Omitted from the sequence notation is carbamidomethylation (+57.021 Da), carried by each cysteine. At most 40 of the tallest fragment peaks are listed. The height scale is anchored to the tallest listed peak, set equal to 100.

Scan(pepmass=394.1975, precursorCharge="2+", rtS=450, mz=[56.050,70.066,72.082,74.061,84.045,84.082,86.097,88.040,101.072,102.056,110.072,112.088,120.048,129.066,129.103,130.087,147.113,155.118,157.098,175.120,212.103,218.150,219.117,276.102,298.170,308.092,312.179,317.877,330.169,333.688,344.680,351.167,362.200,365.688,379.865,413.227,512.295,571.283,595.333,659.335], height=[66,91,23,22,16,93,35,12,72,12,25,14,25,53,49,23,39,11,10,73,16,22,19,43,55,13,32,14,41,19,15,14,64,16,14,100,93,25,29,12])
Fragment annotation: imm. V 72.082; imm. T 74.061; a2 101.072; imm. H 110.072; imm. R-NH3 112.088; b2 129.066; y1 175.120; b3-CH4SO 212.103; b3 276.102; y5-CH4SO++ 298.170; y2 312.179; y5++ 330.169; y6-CH4SO++ 333.688; parent-CH4SO++ 362.200; y6++ 365.688; y3 413.227; y4 512.295; y5-CH4SO 595.333; y5 659.335
Putative peptide: GAM(ox)VTHR (very high, 99%)
PTMs: oxidation on M3 | Formula: C31H54N12O10S | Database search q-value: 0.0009 | Protein match: Long-chain-fatty-acid--CoA ligase 1 (ACSL1, P33121) | Location: 285-291 | Protein's organism: Homo sapiens | Measured neutral mass: 786.380 Da | Order taken from the database: none

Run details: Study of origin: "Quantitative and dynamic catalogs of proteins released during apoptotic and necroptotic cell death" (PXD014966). Material from Homo sapiens was analysed. Sample conditions: time: 7 h; method: label-free. Peptides were produced with trypsin as the protease. Fragmentation technique: HCD.